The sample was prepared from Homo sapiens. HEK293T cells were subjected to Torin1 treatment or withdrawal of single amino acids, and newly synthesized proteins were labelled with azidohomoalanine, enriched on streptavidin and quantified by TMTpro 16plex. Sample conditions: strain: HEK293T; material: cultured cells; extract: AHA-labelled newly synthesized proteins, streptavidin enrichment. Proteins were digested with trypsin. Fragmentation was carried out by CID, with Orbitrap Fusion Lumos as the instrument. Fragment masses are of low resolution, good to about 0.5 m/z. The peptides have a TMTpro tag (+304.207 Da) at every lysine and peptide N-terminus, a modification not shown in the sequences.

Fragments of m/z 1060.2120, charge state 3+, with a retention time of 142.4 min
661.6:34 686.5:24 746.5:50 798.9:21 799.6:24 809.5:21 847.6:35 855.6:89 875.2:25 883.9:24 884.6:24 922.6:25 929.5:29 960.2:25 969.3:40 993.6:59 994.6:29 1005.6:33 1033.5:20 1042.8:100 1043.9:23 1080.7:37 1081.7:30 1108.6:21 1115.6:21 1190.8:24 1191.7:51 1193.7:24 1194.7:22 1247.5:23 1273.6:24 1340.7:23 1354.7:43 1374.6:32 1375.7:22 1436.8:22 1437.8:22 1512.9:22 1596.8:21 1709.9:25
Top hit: MNMQLANTEEYIDGALSGHLGEVLIR 90%
Modified residues: only the fixed ones | Chemical formula: C131[13C]7H225N35[15N]2O44S2 | Explained intensity: 32% | Cleavages seen: 8 of 25 | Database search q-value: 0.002 | Species: Homo sapiens | Measured neutral mass: 3177.614 Da | Termini: one end was not made by the enzyme | Stretches of unproven order: M1-Q4, A6-I12, G14-A15, S17-H19, G21-R26
Annotation: 661.6 [y13++] | 686.5 [y6+] | 799.6 [y7+] | 809.5 [b4+] | 922.6 [b5+] | 929.5 [b13++] | 1080.7 [y10+] | 1081.7 [y10+ 13C] | 1190.8 [b19++] | 1191.7 [b8-NH3+] | 1193.7 [y11+] | 1194.7 [y11+ 13C] | 1247.5 [b20++] | 1436.8 [y14+] | 1437.8 [y14+ 13C]